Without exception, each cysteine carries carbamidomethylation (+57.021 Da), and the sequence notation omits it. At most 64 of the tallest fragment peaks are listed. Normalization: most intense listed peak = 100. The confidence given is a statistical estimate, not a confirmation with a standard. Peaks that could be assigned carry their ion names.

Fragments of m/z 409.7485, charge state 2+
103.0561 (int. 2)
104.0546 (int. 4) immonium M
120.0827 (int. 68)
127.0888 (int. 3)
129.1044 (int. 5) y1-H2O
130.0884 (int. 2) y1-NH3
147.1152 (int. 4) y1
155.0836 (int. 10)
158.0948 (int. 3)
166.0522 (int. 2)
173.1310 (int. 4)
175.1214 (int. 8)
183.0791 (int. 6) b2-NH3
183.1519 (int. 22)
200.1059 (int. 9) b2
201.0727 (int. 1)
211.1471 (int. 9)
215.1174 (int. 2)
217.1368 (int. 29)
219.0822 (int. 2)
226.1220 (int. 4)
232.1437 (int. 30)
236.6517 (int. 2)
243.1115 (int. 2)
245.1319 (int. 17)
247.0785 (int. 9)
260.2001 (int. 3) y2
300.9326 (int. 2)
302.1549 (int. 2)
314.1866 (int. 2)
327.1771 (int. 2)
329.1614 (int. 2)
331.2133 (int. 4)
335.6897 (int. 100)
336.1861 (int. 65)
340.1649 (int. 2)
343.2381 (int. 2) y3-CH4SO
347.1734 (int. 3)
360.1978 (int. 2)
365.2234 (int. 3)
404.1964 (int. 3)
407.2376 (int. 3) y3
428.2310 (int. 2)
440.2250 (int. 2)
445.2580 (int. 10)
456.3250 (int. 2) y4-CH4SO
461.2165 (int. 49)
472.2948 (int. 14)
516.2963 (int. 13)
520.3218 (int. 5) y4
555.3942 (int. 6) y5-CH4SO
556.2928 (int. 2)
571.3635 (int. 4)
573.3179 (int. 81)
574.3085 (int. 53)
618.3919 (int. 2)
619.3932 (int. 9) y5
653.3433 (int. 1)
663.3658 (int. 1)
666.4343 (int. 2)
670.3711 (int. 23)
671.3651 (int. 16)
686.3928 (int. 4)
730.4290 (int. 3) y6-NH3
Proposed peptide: AQVLM[Oxidation]LK (confidence 90%)
PTMs: oxidation on M5 | Precursor error: +11.3 ppm | Bonds covered: 5 of 6 | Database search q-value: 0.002 | Source protein: ABC transporter permease (oppC, A0A1D2KNP5) | Organism: Brochothrix thermosphacta | Neutral mass: 817.482 Da | Order not shown by the fragments: A1-Q2

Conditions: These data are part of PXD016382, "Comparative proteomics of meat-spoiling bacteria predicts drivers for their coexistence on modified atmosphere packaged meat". Recorded for this sample: material: bacterial cells; medium: meat simulation medium; time: exponential growth phase. Cleaved with trypsin. Precursors were fragmented using HCD; instrument: Q Exactive HF-X.